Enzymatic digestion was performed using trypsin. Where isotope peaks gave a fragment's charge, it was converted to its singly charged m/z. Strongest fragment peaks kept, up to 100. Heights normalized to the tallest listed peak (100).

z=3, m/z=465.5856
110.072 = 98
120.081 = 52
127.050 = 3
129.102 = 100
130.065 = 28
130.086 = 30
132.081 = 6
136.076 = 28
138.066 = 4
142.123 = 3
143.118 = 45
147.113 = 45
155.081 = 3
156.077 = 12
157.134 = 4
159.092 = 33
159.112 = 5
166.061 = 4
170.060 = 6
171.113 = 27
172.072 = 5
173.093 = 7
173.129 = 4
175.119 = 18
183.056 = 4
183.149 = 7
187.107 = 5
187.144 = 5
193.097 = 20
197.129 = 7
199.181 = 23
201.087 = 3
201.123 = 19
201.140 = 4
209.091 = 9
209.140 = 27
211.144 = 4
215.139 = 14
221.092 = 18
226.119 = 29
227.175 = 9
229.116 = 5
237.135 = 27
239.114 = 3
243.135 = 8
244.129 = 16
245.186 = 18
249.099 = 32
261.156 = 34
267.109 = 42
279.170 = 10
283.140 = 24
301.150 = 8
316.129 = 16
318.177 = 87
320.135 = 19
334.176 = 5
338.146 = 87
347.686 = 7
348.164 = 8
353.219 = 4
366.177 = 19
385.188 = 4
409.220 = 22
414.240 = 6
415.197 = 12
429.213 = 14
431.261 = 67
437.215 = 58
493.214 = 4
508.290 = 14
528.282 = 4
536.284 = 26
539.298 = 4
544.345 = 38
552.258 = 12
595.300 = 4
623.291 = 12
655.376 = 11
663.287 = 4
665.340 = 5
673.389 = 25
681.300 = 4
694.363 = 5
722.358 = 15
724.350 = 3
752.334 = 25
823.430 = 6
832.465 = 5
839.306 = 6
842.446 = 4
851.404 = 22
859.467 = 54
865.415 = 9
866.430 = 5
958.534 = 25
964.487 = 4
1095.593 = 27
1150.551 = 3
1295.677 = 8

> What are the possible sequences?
{"VAEHVWELLGNK": "99%"}

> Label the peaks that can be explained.
imm(H) (110.072); y1-H2O+ (129.102); y1-NH3+ (130.086); a2+ (143.118); y1+ (147.113); imm(W) (159.092); b2+ (171.113); internal-GN (172.072); internal-AE-CO (173.093); internal-LL-CO (199.181); internal-AE (201.087); internal-HV-CO (209.140); internal-EL-CO (215.139); internal-LL (227.175); internal-HV (237.135); internal-EH-CO (239.114); internal-EL (243.135); y2-NH3+ (244.129); internal-EH-H2O (249.099); y2+ (261.156); internal-EH (267.109); y3-NH3+ (301.150); internal-WE (316.129); y3+ (318.177); internal-AEH-H2O (320.135); internal-AEH (338.146); internal-EHV-H2O (348.164); internal-EHV (366.177); a4+ (409.220); y4-NH3+ (414.240); internal-VWE (415.197); internal-WEL (429.213); y4+ (431.261); b4+ (437.215); a5+ (508.290); internal-VWEL (528.282); b5+ (536.284); y5+ (544.345); internal-EHVW (552.258); y6-H2O+ (655.376); y6+ (673.389); a6+ (694.363); b6+ (722.358); y7-NH3+ (842.446); b7+ (851.404); y7+ (859.467); y8+ (958.534); b8+ (964.487); y9+ (1095.593); y11+ (1295.677)